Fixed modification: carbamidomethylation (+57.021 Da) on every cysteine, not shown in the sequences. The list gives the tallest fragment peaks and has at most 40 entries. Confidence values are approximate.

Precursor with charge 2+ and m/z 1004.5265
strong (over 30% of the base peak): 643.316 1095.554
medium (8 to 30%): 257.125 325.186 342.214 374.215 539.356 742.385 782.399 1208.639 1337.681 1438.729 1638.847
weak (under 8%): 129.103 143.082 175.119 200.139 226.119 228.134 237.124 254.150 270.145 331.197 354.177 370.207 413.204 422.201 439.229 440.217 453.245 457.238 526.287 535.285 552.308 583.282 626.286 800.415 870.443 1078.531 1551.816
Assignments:
- y1, 175.119
- y3, 374.215
- y6, 643.316
- y7, 742.385
- y8, 870.443
- y10, 1095.554
- y11, 1208.639
- y12, 1337.681
- y13, 1438.729
- y14, 1551.816
- y15, 1638.847
- b2, 143.082
- b3, 257.125
- b4, 370.207
- b5, 457.238
- b8, 800.415
- y6-NH3, 626.286
- y10-NH3, 1078.531
- b5-H2O, 439.229
- b5-NH3, 440.217
- b8-H2O, 782.399
- a4, 342.214
- internal NI-CO, 200.139
- internal PQ, 226.119
- internal NI, 228.134
- internal VPG, 254.150
- internal QVP, 325.186
- internal PQQ, 354.177
- internal PQQV, 453.245
First choice: AANISLTELPQQVPGDQAR 0.99
Molecular formula: C85H142N26O30 | Theoretical neutral mass: 2007.0385 Da | Mass error: -0.0 ppm | Matched intensity: 88% | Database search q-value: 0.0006 | Stretches of unproven order: P10-Q11, P14-D16, Q17-A18

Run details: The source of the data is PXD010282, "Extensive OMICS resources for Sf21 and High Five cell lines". Species listed for the study: Spodoptera frugiperda and Trichoplusia ni. Sample details: strain: Sf21; material: cells; extract: tryptic peptides, high pH reversed-phase prefractionated; method: MaxQuant Andromeda peak list, HCD FTMS. The enzyme used for digestion was trypsin. Multiply charged fragments may be listed at their singly charged m/z, since the data were charge-deconvoluted.